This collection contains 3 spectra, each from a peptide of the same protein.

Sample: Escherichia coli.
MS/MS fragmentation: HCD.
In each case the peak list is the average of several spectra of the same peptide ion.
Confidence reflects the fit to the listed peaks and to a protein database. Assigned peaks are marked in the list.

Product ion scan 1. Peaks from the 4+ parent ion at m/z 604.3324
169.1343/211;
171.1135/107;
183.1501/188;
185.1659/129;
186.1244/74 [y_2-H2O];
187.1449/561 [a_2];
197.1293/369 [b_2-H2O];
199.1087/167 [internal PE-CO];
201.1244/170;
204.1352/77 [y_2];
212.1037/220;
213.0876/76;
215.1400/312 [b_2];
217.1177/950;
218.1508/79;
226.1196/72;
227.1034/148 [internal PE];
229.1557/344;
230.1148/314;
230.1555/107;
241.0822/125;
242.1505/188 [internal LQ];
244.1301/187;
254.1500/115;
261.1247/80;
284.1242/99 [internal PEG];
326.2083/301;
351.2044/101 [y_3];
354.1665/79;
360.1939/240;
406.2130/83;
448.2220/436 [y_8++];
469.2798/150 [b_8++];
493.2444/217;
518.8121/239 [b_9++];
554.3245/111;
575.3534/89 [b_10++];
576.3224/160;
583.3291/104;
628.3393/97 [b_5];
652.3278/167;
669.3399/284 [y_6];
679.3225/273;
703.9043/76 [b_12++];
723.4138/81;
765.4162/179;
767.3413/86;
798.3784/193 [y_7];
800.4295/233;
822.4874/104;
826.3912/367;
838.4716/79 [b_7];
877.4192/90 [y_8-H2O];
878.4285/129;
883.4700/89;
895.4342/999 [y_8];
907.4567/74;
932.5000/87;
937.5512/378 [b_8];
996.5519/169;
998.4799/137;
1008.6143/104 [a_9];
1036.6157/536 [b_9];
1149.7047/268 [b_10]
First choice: TIEQRPLVVLQEIPEGNFFGK
Certainty: 0.99

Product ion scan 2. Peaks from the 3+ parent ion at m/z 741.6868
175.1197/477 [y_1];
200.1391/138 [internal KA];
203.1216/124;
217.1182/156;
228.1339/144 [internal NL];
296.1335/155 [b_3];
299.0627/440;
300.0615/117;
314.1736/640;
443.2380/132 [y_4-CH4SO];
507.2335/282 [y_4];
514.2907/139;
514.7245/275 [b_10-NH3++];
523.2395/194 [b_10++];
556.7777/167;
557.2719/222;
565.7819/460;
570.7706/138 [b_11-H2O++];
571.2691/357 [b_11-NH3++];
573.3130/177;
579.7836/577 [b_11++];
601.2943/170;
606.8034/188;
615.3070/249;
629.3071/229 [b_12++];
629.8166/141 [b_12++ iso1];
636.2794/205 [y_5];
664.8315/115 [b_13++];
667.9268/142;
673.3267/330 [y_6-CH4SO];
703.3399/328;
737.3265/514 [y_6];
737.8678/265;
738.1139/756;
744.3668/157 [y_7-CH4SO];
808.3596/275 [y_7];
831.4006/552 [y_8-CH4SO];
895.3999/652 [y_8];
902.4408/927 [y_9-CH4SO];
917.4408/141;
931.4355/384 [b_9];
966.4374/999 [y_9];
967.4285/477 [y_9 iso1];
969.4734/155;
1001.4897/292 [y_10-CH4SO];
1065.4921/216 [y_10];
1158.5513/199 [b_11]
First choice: TGHTDKAGYNLVASATEGQM(ox)R
Certainty: 0.99

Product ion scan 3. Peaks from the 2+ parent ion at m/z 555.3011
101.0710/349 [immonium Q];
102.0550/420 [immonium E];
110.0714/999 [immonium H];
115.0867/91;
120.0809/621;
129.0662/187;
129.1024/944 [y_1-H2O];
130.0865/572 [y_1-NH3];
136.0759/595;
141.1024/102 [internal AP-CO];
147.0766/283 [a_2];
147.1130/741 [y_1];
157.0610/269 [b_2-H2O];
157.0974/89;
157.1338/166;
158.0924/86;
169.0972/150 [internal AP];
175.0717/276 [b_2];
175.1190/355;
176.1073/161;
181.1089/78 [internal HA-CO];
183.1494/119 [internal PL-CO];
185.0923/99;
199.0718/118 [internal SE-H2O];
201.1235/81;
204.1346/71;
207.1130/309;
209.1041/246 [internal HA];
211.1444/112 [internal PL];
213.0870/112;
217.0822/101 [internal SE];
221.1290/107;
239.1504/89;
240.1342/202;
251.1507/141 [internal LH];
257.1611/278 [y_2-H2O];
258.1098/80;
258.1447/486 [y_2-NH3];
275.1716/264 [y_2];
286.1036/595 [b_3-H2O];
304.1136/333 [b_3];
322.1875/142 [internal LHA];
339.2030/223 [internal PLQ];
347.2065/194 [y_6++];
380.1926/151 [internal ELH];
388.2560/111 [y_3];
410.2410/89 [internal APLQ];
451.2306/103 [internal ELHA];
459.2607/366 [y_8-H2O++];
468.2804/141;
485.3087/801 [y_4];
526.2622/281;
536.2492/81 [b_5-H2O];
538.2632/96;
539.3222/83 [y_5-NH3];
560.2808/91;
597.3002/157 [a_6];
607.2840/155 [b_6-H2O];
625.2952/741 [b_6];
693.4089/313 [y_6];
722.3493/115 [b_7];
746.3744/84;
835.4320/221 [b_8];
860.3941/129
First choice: SSELHAPLQK
Certainty: 0.99

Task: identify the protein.
D-alanyl-D-alanine carboxypeptidase DacA (dacA, P0AEB2).

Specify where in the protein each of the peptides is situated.
TGHTDKAGYNLVASATEGQMR (243-263), SSELHAPLQK (345-354), TIEQRPLVVLQEIPEGNFFGK (369-389).

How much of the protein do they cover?
Sequence coverage is 13% (52 of 403 residues).